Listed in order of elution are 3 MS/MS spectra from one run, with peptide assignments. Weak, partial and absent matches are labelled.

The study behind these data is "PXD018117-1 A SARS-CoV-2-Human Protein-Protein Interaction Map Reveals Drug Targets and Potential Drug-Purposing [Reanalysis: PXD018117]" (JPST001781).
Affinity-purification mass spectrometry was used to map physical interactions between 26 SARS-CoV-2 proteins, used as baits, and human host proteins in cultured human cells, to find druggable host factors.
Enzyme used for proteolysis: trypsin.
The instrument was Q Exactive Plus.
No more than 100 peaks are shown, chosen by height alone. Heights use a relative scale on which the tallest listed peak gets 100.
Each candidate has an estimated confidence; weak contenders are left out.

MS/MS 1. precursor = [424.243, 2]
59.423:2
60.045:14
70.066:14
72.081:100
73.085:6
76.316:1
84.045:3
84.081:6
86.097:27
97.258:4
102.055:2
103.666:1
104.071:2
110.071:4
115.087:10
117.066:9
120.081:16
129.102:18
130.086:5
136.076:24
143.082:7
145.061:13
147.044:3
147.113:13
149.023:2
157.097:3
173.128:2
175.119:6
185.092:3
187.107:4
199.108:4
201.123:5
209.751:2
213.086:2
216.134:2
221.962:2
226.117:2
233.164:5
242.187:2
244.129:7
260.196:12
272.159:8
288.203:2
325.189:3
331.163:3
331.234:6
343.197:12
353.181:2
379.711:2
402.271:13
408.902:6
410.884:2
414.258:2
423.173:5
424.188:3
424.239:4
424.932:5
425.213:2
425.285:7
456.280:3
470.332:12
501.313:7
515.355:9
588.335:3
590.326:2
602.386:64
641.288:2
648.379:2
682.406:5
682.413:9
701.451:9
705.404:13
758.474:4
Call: AAGFNVLR
Conf.: 0.70
Alternatives: another sequence or form [0.30]
Measured neutral mass: 846.471 Da
Ions assigned: 72.081 V immonium | 73.085 V immonium 13C | 86.097 L/I immonium | 115.087 a2 | 120.081 F immonium | 143.082 b2 | 175.119 y1 | 288.203 y2 | 501.313 y4 | 648.379 y5 | 705.404 y6

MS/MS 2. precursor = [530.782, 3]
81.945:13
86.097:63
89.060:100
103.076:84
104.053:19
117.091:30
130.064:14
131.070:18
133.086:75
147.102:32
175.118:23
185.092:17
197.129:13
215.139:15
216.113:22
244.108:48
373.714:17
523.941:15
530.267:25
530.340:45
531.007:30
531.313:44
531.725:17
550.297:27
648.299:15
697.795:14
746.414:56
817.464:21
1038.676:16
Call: no reliable match
Measured neutral mass: 1589.324 Da

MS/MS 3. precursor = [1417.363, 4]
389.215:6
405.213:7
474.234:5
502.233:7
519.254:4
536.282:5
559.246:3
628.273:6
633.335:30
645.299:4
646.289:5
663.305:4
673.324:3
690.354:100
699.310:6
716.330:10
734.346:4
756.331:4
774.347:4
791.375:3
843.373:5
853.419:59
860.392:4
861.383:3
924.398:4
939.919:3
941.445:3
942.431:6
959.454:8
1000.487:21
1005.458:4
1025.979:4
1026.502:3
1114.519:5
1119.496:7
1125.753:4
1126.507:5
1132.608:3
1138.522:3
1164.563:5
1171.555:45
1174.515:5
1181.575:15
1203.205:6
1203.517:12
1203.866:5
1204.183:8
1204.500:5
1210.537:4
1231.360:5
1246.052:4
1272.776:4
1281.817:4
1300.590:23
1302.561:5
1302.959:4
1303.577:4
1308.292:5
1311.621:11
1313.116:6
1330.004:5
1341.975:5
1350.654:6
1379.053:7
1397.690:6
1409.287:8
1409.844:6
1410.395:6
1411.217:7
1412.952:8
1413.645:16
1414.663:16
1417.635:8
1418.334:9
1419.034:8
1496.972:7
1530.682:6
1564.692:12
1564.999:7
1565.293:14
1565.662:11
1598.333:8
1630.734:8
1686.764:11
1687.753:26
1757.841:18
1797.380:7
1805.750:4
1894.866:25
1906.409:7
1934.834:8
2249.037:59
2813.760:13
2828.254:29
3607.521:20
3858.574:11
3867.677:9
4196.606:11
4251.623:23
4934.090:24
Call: none found
Measured neutral mass: 5665.423 Da